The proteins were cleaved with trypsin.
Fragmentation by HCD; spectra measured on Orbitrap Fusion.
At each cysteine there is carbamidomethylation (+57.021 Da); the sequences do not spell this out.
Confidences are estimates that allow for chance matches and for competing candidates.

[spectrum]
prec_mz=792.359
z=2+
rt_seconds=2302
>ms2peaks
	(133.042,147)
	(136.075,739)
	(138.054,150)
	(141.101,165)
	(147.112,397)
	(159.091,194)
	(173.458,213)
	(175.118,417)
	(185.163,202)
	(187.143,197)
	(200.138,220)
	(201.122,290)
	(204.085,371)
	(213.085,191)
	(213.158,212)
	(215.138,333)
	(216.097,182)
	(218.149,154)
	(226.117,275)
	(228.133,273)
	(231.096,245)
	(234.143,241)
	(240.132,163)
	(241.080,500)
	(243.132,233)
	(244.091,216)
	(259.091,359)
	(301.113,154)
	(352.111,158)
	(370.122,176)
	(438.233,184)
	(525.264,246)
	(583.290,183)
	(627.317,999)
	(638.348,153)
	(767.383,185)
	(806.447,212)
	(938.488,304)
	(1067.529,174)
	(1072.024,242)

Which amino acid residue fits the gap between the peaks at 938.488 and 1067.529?
Gap 129.041: glutamate (E), residue mass 129.043.

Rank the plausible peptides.
EEEEEGGSVLSGFSK
Match probability: 99%
Alternatives: none close

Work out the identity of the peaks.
{"y1": 147.112, "y2": 234.143, "y4": 438.233, "y5": 525.264, "y6": 638.348, "y10": 938.488, "y11": 1067.529, "b2": 259.091, "b2-H2O": 241.080, "b3-H2O": 370.122, "a2": 231.096, "internal EGG": 244.091}

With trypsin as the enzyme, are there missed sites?
No missed cleavages.